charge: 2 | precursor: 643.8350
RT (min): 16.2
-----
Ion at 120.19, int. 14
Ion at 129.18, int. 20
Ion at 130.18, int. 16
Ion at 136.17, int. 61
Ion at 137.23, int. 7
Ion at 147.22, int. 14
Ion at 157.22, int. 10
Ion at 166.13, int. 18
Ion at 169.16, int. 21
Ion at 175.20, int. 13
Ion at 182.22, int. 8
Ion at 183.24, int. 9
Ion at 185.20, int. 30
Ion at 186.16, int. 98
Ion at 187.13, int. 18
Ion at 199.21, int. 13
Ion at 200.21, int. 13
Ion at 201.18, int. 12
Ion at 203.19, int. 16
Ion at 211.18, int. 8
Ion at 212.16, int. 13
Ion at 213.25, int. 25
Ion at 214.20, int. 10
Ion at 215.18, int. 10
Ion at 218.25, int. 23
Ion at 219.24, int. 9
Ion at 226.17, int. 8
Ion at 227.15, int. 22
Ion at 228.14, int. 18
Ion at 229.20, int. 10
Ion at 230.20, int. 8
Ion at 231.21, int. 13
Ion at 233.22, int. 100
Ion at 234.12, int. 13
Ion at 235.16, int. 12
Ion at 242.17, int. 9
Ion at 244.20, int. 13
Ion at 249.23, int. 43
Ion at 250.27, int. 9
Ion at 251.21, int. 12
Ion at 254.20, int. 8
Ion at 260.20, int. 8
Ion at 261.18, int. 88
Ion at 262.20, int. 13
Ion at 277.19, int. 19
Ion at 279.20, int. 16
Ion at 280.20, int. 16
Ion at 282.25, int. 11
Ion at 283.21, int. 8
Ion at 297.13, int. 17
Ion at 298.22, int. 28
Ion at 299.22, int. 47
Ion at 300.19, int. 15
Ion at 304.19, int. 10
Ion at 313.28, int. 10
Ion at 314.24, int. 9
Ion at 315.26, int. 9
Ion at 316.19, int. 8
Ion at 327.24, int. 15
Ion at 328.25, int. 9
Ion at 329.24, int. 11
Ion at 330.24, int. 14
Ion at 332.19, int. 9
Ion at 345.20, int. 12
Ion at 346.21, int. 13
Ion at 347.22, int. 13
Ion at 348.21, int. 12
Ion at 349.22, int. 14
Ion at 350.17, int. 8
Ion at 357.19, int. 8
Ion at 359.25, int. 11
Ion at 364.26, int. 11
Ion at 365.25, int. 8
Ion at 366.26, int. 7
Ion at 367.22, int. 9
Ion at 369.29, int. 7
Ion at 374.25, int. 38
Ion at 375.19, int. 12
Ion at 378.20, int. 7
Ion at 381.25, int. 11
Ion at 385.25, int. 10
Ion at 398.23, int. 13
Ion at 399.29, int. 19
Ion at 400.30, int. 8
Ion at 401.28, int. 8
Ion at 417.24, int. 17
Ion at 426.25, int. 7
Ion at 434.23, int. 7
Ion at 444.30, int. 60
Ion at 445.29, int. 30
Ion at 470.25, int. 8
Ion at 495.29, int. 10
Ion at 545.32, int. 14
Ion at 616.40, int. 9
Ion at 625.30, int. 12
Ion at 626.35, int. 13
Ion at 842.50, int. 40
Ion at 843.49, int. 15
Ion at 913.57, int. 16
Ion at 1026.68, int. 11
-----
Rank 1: PYLAPEATPEAK (99%)
Molecular formula: C59H91N13O19; Calculated monoisotopic mass: 1285.6554 Da; Precursor mass error: +0.0 ppm; Intensity explained: 33%; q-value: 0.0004; Species: Apis mellifera; Order taken from the database: P1-Y2, P5-E6
Fragment assignments:
m/z 129.18: y1-H2O
m/z 136.17: immonium Y
m/z 147.22: y1
m/z 218.25: y2
m/z 233.22: a2
m/z 261.18: b2
m/z 329.24: y3-H2O
m/z 330.24: y3-NH3
m/z 346.21: a3
m/z 347.22: y3
m/z 374.25: b3
m/z 375.19: b3 isotope
m/z 426.25: y4-H2O
m/z 444.30: y4
m/z 545.32: y5
m/z 616.40: y6
m/z 842.50: y8
m/z 913.57: y9
m/z 1026.68: y10

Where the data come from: Sample from Apis mellifera. Experimental condition: material: hemocytes; extract: cell-surface tryptic shaving peptides. The protease used was trypsin. Mass spectrometer: Orbitrap Exploris 240. Fragmentation method: HCD. Expect fragment mass errors of up to 0.5 m/z.